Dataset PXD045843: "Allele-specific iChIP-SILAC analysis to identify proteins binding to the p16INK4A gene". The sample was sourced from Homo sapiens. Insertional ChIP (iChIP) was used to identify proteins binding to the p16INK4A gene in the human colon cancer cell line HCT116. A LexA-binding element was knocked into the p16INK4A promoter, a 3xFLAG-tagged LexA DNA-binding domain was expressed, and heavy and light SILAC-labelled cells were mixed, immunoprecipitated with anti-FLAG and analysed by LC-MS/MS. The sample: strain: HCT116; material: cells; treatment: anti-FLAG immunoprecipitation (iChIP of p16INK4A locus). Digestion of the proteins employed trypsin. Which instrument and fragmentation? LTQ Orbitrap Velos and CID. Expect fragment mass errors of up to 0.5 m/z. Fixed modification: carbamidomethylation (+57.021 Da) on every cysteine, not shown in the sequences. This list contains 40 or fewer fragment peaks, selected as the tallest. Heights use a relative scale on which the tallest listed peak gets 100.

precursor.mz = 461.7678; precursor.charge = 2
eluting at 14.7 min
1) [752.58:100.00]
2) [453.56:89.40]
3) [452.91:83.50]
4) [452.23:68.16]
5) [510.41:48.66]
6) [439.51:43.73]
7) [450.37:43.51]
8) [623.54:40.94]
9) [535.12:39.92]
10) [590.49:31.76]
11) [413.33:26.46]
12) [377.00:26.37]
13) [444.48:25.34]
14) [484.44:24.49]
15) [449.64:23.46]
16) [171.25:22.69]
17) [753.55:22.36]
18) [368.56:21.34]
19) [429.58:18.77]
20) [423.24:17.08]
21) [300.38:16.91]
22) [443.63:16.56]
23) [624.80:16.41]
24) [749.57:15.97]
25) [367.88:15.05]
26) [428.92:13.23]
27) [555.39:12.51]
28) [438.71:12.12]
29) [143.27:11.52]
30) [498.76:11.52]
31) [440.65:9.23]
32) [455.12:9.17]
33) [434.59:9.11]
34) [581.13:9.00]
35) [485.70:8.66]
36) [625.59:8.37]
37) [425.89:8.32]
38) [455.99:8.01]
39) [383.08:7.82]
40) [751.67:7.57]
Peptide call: AVELAANTK[Label:13C(6)]
Assignment confidence: confident
Modified residues: a heavy SILAC label on K9
Calculated monoisotopic mass: 921.5227 Da
Backbone bonds with an ion: 5 of 8
Observed mass: 921.521 Da
Annotation:
143.27	a2
171.25	b2
300.38	b3
377.00	y7^2
413.33	b4
439.51	y4
440.65	y4 M+1
452.91	precursor-H2O^2
484.44	b5
510.41	y5
555.39	b6
623.54	y6
752.58	y7